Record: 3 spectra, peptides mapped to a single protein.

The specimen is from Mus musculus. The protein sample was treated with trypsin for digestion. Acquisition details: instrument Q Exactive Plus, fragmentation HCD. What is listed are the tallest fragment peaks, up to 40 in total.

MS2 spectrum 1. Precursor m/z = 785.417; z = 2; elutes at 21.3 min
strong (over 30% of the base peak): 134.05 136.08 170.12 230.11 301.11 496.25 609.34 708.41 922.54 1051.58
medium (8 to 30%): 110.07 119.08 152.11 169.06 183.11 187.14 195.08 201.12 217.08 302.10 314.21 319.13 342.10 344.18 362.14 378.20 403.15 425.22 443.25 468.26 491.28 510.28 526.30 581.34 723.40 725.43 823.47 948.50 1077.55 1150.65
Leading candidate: VTSHAIVK(hib)EVTQGD (prob. 90%)
Explained peaks: 134.05 -> y1, 319.13 -> y3, 201.12 -> b2, 425.22 -> b4, 496.25 -> b5, 609.34 -> b6, 708.41 -> b7, 922.54 -> b8, 1051.58 -> b9, 526.30 -> b9^2, 1150.65 -> b10, 301.11 -> y3-18, 302.10 -> y3-17, 403.15 -> y4-17, 183.11 -> b2-18, 468.26 -> a5, 581.34 -> a6, 230.11 -> TQ internal, 314.21 -> VK(hib) internal, 344.18 -> K(hib)E internal, 443.25 -> VK(hib)E internal, 110.07 -> imm H

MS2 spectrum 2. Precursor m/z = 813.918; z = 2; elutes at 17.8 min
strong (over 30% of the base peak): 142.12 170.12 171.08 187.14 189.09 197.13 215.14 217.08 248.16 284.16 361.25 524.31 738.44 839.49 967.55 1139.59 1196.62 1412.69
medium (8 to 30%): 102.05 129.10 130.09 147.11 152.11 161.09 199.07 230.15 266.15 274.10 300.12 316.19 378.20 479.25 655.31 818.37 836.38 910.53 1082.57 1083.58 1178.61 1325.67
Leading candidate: ITSEGGDGATK(hib)YITK (prob. 90%)
Explained peaks: 147.11 -> y1, 248.16 -> y2, 361.25 -> y3, 524.31 -> y4, 738.44 -> y5, 839.49 -> y6, 910.53 -> y7, 967.55 -> y8, 1082.57 -> y9, 1139.59 -> y10, 1196.62 -> y11, 1325.67 -> y12, 1412.69 -> y13, 215.14 -> b2, 129.10 -> y1-18, 130.09 -> y1-17, 230.15 -> y2-18, 1178.61 -> y11-18, 197.13 -> b2-18, 284.16 -> b3-18, 187.14 -> a2, 161.09 -> TS-28 internal, 171.08 -> TS-18 internal, 189.09 -> TS internal, 199.07 -> SE-18 internal, 217.08 -> SE internal, 274.10 -> SEG internal, 316.19 -> TK(hib) internal, 378.20 -> K(hib)Y internal, 479.25 -> TK(hib)Y internal, 102.05 -> imm E

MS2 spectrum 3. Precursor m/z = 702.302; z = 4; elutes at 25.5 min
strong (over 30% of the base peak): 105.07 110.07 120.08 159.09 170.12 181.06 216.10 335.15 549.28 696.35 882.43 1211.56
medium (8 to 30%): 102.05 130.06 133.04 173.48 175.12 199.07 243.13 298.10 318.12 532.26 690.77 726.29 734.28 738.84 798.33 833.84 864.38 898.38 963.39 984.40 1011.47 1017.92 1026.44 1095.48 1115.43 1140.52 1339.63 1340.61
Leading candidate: SQLEC(cam)HSDQNMHQAEEWFK(hib)C(cam)R (prob. 90%)
Explained peaks: 175.12 -> y1, 335.15 -> y2, 549.28 -> y3, 696.35 -> y4, 882.43 -> y5, 1011.47 -> y6, 1140.52 -> y7, 1211.56 -> y8, 1339.63 -> y9, 738.84 -> y10^2, 1026.44 -> y15^2, 864.38 -> y19^3, 216.10 -> b2, 734.28 -> b12^2, 798.33 -> b13^2, 833.84 -> b14^2, 898.38 -> b15^2, 318.12 -> y2-17, 532.26 -> y3-17, 1017.92 -> y15-17^2, 199.07 -> b2-17, 243.13 -> LE internal, 298.10 -> C(cam)H internal, 102.05 -> imm E, 110.07 -> imm H, 120.08 -> imm F, 133.04 -> imm C(cam), 159.09 -> imm W

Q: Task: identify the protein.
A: Neurofilament medium polypeptide (Nefm, P08553).

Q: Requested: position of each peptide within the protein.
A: SQLECHSDQNMHQAEEWFKCR (273-293), ITSEGGDGATKYITK (793-807), VTSHAIVKEVTQGD (835-848).

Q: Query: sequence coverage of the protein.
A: 50 of the 848 residues, or 6%.